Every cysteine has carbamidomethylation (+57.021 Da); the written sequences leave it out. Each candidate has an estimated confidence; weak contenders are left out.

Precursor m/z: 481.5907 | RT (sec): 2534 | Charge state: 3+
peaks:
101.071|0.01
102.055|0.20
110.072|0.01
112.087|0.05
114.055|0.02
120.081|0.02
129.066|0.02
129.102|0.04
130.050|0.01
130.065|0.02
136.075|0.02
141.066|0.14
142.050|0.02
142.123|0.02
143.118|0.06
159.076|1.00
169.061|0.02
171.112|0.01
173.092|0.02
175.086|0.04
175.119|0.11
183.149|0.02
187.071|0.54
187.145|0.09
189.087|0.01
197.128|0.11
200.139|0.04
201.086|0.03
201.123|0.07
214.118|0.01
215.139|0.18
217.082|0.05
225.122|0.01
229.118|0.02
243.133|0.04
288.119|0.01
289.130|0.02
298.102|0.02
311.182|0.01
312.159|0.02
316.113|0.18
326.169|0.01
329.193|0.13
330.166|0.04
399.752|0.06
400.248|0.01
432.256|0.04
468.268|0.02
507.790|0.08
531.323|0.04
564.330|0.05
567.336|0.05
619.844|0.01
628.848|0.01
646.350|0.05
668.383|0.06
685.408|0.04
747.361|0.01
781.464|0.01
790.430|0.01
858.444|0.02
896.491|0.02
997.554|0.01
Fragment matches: 102.055 (immonium E), 112.087 (immonium R-NH3), 159.076 (a2), 169.061 (b2-H2O), 173.092 (int AE-CO), 175.119 (y1), 187.071 (b2), 187.145 (int IT-CO), 189.087 (int TD-CO), 197.128 (int IT-H2O), 201.086 (int AE), 201.123 (int TV), 215.139 (int IT), 217.082 (int TD), 225.122 (int EI-H2O), 229.118 (int DL), 243.133 (int EI), 288.119 (a3), 298.102 (b3-H2O), 311.182 (y3-H2O), 316.113 (b3), 329.193 (y3), 330.166 (int ITD), 399.752 (y7++), 468.268 (y4-NH3), 507.790 (y9++), 564.330 (y10++), 567.336 (y5-NH3), 619.844 (y11-H2O++), 628.848 (y11++), 668.383 (y6-NH3), 685.408 (y6), 781.464 (y7-NH3), 896.491 (y8-NH3), 997.554 (y9-NH3)
Putative peptide: DAEITDLTVRPGR
Estimated confidence: 99%
PTMs: none
Formula: C60H103N19O22
Precursor mass error: -1.5 ppm
Matched intensity: 81%
Cleavages seen: 7 of 12
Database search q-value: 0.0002
Neutral mass: 1441.750 Da
Residues the ladder does not order: D1-A2, T5-D6, T8-R10, P11-G12

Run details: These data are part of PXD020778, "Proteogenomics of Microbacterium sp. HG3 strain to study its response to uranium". The sample under study is from Microbacterium sp. Sample conditions: strain: HG3. Proteins were proteolysed with trypsin. Instrument = Q Exactive HF.